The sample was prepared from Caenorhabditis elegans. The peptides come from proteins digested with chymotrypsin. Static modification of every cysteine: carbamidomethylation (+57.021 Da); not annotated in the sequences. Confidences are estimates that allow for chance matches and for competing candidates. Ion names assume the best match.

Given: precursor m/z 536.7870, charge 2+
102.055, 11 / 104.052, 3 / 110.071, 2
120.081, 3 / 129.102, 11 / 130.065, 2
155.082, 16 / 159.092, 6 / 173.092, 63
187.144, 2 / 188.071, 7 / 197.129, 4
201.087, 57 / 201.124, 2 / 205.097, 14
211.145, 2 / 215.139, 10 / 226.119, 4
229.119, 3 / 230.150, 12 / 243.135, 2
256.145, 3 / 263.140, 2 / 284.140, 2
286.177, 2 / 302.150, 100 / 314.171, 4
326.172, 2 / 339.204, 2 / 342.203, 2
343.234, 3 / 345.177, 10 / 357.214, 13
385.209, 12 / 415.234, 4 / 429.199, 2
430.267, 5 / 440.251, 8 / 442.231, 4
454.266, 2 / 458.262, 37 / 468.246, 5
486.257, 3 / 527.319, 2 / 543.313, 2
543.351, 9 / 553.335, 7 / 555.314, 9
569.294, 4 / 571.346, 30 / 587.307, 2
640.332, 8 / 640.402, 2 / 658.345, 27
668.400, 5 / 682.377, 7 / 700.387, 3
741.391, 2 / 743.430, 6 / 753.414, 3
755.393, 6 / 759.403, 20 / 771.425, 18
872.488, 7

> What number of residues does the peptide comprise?
9 residues in total.

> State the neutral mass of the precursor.
Subtract 1.00728 from the m/z and multiply the result by 2: 1071.559 Da.

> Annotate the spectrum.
{"imm E": 102.055, "imm W": 159.092, "a2": 173.092, "IT-CO internal": 187.144, "IT-H2O internal": 197.129, "b2": 201.087, "DL-CO internal": 201.124, "y1": 205.097, "LP internal": 211.145, "IT internal": 215.139, "DL internal": 229.119, "TK internal": 230.150, "EI internal": 243.135, "y2-H2O": 284.140, "a3": 286.177, "y2": 302.150, "b3": 314.171, "DLP internal": 326.172, "ITK internal": 343.234, "TKD internal": 345.177, "KDL internal": 357.214, "y3": 415.234, "KDLP internal": 454.266, "ITKD internal": 458.262, "b5": 543.313, "b6-H2O": 640.332, "b6": 658.345, "y6-H2O": 741.391, "a7": 743.430, "b7-H2O": 753.414, "y6": 759.403, "b7": 771.425, "y7": 872.488}

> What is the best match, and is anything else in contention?
AEITKDLPW
ID confidence: almost certain, 99%

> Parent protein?
Probable rRNA-processing protein EBP2 homolog (C18A3.3, Q09958), residues 97 to 105.

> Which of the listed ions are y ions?
y1, y2, y3, y6 and y7.

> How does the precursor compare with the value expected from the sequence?
Since the calculated m/z is 536.7873, the error works out to -0.6 ppm.

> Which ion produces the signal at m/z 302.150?
It is y2 at m/z 302.150: the last 2 residues (PW), charge 1+.